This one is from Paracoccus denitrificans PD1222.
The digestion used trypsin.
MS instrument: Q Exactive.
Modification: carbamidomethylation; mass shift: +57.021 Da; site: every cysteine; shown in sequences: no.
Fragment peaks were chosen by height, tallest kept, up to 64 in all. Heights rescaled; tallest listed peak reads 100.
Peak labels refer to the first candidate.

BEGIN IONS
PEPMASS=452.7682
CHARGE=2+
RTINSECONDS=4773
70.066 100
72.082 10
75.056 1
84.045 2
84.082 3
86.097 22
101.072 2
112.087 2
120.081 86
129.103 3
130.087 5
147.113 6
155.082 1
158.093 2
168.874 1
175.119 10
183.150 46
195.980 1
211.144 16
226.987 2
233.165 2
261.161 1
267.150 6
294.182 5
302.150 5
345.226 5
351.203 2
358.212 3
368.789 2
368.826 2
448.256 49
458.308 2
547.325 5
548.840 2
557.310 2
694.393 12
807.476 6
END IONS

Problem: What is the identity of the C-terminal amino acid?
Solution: Lysine, i.e. K.

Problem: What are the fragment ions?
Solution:
147.113  y1 +K
294.182  y2 +F
351.203  y3 +G
448.256  y4 +P
547.325  y5 +V
694.393  y6 +F
807.476  y7 +L
211.144  b2 +PL
358.212  b3 +F
129.103  y1-H2O
130.087  y1-NH3
183.150  a2
155.082  int. PG
233.165  int. LF-CO
261.161  int. LF
302.150  int. PGF
70.066  imm(P)
72.082  imm(V)
84.082  imm(K-NH3)
86.097  imm(L/I)
120.081  imm(F)

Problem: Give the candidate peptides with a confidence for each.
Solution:
1. PLFVPGFK (almost certain, 99%)